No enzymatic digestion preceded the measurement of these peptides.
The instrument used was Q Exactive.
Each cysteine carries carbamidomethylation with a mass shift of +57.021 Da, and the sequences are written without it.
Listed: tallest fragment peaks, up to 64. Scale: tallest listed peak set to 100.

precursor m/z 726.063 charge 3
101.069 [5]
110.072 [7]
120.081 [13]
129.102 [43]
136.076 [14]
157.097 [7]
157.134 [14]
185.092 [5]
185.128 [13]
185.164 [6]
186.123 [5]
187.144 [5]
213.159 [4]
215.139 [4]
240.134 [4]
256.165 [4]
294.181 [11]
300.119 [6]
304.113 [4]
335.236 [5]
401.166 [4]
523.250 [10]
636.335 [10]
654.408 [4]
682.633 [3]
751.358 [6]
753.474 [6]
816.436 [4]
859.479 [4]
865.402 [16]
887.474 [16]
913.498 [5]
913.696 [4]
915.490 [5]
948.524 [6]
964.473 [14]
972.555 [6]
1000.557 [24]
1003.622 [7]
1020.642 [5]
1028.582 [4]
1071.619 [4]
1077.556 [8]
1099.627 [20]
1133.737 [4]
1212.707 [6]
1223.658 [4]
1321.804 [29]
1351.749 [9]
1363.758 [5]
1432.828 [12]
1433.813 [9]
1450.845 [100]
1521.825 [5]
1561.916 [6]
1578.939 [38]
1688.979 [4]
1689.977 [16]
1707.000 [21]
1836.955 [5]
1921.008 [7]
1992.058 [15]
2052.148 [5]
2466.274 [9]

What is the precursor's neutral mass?
With 1.00728 as the proton mass, (m/z − 1.00728) × 3 = 2175.167 Da.

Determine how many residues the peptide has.
Number of residues: 21.

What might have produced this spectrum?
ALAFAERGALVIVNDLGGDFK
Confidence: high

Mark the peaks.
129.102 is y1-H2O+ | 1000.557 is b10+ | 1099.627 is b11+ | 887.474 is b9+ | 865.402 is y8+ | 1992.058 is y19+ | 964.473 is y9+ | 157.134 is a2+ | 120.081 is Imm-F | 185.128 is b2+ | 294.181 is y2+ | 523.250 is y5+ | 636.335 is y6+ | 1077.556 is y10+ | 1921.008 is y18+ | 1212.707 is b12+ | 751.358 is y7+ | 256.165 is b3+ | 816.436 is b8+ | 859.479 is a9+